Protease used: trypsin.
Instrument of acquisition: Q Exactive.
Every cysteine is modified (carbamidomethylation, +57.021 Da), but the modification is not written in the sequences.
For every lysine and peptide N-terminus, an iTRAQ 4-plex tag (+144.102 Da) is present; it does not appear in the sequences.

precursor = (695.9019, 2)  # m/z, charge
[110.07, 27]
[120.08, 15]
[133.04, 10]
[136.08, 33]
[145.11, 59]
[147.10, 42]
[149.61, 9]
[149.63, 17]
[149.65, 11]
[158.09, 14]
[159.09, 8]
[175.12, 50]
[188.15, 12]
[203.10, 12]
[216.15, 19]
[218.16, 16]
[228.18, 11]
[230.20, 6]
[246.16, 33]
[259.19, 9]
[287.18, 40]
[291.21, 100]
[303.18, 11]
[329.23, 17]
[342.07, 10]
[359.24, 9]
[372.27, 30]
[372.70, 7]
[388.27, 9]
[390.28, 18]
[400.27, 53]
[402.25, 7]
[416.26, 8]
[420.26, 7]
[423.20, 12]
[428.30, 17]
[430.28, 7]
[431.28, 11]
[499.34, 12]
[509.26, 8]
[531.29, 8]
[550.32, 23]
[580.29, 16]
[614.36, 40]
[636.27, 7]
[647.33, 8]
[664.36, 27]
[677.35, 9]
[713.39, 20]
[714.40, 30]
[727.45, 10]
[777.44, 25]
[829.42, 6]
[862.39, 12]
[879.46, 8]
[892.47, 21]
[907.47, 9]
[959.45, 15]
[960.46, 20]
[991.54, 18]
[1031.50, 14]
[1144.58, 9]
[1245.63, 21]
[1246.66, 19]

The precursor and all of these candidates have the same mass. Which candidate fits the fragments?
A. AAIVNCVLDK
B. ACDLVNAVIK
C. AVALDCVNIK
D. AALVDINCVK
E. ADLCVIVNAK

Choice D, AALVDINCVK. Matched ions (b and y): 7 for A, 2 for B, 6 for C, 13 for D and 2 for E.

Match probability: 99%
Annotated peaks: 133.04 Imm-C(cam), 145.11 whole tag, 188.15 a1+, 216.15 b1+, 259.19 a2+, 287.18 b2+, 291.21 y1+, 372.27 a3+, 390.28 y2+, 400.27 b3+, 499.34 b4+, 550.32 y3+, 614.36 b5+, 647.33 y4-NH3+, 664.36 y4+, 727.45 b6+, 777.44 y5+, 892.47 y6+, 991.54 y7+